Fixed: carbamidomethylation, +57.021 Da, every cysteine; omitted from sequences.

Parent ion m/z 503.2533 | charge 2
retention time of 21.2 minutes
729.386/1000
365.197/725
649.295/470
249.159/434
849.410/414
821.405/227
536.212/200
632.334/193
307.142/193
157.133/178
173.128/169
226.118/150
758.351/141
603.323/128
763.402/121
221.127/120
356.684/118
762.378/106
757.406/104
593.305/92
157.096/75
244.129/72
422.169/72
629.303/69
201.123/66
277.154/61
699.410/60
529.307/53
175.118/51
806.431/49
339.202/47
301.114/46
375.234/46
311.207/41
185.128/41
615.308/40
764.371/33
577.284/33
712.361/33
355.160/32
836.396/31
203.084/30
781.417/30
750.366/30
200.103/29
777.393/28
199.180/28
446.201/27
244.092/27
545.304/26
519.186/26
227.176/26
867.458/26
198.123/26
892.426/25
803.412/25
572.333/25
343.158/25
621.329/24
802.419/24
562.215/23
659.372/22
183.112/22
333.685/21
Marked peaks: 307.142 is y2 | 422.169 is y3 | 536.212 is y4 | 649.295 is y5 | 762.378 is y6 | 849.410 is y7 | 157.096 is b2 | 244.129 is b3 | 519.186 is y4-NH3 | 226.118 is b3-H2O | 339.202 is b4-H2O | 343.158 is internal LND
Match: GVSILNDCK 0.99
PTMs: only the fixed ones | Elemental formula: C41H72N12O15S | Monoisotopic mass: 1004.4961 Da | Explained intensity: 27% | Bonds covered: 6 of 8 | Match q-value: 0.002 | Source protein: Alpha-mannosidase (AMS1, P22855) | Residues: 896-904 | Stretches of unproven order: G1-V2, C8-K9

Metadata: The sample analysed here came from Saccharomyces cerevisiae. The sample: strain: BY4741; material: isolated vacuoles; genotype: vps35 deletion; time: stationary phase. Digest: trypsin. Which instrument and fragmentation? Orbitrap Eclipse and HCD.